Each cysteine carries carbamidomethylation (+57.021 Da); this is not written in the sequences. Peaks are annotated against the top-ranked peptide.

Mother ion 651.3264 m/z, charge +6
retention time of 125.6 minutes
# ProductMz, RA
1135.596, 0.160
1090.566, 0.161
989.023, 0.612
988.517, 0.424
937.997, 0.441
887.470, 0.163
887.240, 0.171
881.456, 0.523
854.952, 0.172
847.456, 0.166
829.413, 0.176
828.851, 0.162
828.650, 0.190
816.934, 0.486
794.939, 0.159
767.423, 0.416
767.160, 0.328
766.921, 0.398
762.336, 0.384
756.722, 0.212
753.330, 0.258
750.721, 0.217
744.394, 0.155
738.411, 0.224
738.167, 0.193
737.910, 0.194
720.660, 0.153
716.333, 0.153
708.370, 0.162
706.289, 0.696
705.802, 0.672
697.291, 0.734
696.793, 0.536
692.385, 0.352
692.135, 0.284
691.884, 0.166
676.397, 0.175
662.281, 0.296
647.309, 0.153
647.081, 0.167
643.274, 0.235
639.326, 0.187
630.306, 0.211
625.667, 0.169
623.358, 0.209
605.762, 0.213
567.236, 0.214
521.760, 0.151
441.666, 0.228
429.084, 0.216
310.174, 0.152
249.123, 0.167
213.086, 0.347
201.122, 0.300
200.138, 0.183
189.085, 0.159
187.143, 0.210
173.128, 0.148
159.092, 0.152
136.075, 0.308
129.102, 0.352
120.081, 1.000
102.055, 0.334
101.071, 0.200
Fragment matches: 816.934: y(14) 2+; 881.456: y(15) 2+ +E; 937.997: y(16) 2+ +L; 625.667: y(16) 3+; 988.517: y(17) 2+ +T; 708.370: y(18) 3+ +F; 1090.566: y(19) 2+ +G; 662.281: b(12) 2+; 762.336: b(14) 2+ +SI; 129.102: y(1)-H2O; 200.138: y(2)-H2O; 201.122: y(2)-NH3; 696.793: b(13)-H2O 2+; 753.330: b(14)-H2O 2+; 101.071: immonium Q; 102.055: immonium E; 120.081: immonium F; 697.291: b(13)-H2O 2+ isotope; 989.023: y(17) 2+ isotope
Putative IDs:
- GKHQQEEENEGGSILSGFTLEFLEHAFSVDKQIAK - 90%
Mods: none
Chemical formula: C172H264N46O58
Mass error: +0.6 ppm
Matched intensity: 42%
Bond coverage: 8 of 34
Neutral mass: 3901.915 Da
Order not shown by the fragments: G1-G12, S13-I14, L15-S16, F22-K35

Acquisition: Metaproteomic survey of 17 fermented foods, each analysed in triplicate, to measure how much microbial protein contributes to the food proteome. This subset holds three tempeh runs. Conditions of this sample: material: tempeh; extract: SDS lysate, S-Trap tryptic peptides. Enzyme used for proteolysis: trypsin. Acquisition details: instrument Orbitrap Exploris 480, fragmentation HCD.